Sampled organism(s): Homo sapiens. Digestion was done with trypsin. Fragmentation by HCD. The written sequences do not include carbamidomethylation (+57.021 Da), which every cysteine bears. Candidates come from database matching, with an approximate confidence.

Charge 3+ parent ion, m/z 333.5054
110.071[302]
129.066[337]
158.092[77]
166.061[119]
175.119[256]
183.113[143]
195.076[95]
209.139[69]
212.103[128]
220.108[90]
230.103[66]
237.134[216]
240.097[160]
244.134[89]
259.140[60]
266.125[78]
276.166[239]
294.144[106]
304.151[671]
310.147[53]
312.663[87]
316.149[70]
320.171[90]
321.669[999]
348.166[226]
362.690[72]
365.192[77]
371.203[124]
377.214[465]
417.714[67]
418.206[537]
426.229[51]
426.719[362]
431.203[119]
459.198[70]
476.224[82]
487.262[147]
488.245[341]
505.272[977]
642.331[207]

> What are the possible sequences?
EQVHQTTR, probability 99%

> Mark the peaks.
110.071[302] immonium H
129.066[337] ?
158.092[77] y1-NH3
166.061[119] ?
175.119[256] y1
183.113[143] ?
195.076[95] ?
209.139[69] internal VH-CO
212.103[128] ?
220.108[90] ?
230.103[66] ?
237.134[216] internal VH
240.097[160] b2-H2O
244.134[89] y4-H2O++
259.140[60] y2-NH3
266.125[78] internal HQ
276.166[239] y2
294.144[106] ?
304.151[671] ?
310.147[53] ?
312.663[87] y5-H2O++
316.149[70] ?
320.171[90] ?
321.669[999] y5++
348.166[226] ?
362.690[72] y6-NH3++
365.192[77] internal QVH
371.203[124] y6++
377.214[465] y3
417.714[67] ?
418.206[537] ?
426.229[51] y7-H2O++
426.719[362] y7-NH3++
431.203[119] ?
459.198[70] ?
476.224[82] b4-H2O
487.262[147] y4-H2O
488.245[341] y4-NH3
505.272[977] y4
642.331[207] y5

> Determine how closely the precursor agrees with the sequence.
A theoretical m/z of 333.5053 puts the error at +0.3 ppm.

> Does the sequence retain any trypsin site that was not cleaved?
No.